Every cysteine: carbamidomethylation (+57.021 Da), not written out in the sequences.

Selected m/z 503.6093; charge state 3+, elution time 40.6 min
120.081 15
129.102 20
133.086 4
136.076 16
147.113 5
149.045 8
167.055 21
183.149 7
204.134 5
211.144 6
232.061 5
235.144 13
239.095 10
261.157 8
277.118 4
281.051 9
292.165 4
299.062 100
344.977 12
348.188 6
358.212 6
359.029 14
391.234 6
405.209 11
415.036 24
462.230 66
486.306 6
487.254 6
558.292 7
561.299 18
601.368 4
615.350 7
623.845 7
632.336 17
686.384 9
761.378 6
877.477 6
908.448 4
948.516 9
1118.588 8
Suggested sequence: VYKPLFEAVGGSGGK (99%)
Modified residues: none | Precursor mass error: +1.7 ppm | Share of listed intensity explained: 57% | Protein's organism: Homo sapiens
Explained peaks:
120.081  imm F
129.102  y(1)-H2O+
136.076  imm Y
147.113  y(1)+
183.149  int. PL-CO
204.134  y(2)+
211.144  int. PL
235.144  a(2)+
261.157  y(3)+
277.118  int. FE
292.165  int. YK
348.188  y(4)+
358.212  int. PLF
391.234  b(3)+
405.209  y(5)+
462.230  y(6)+
486.306  int. KPLF
487.254  int. PLFE
558.292  int. PLFEA
561.299  y(7)+
601.368  b(5)+
623.845  y(13)++
632.336  y(8)+
761.378  y(9)+
877.477  b(7)+
908.448  y(10)+
948.516  b(8)+
1118.588  y(12)+

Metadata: The sample derives from Homo sapiens. Fragmentation was done with HCD.